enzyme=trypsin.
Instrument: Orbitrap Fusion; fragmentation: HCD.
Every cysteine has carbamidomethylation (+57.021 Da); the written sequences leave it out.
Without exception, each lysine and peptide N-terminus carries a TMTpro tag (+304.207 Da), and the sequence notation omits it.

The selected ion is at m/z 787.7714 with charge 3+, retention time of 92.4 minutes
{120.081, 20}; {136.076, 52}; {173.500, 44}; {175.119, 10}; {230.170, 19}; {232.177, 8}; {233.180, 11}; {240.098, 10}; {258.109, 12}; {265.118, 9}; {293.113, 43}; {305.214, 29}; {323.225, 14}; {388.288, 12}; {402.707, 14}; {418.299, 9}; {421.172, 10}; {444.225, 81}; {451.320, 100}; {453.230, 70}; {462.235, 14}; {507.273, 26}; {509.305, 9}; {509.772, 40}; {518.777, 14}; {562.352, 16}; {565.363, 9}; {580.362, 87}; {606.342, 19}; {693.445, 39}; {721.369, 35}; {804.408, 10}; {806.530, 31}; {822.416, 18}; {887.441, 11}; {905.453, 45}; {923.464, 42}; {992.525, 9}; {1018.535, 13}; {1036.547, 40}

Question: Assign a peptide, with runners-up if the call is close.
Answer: SDVDTTLYEQVLLEK, almost certain

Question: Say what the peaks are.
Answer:
- immonium Y, 136.076
- EQ-H2O internal, 240.098
- EQ internal, 258.109
- YE-CO internal, 265.118
- YE internal, 293.113
- cleaved tag, 305.214
- YEQ internal, 421.172
- y1, 451.320
- b2, 507.273
- y2-H2O, 562.352
- y2, 580.362
- b3, 606.342
- y3, 693.445
- b4, 721.369
- b5-H2O, 804.408
- y4, 806.530
- b5, 822.416
- b6-H2O, 905.453
- b6, 923.464
- b7-H2O, 1018.535
- b7, 1036.547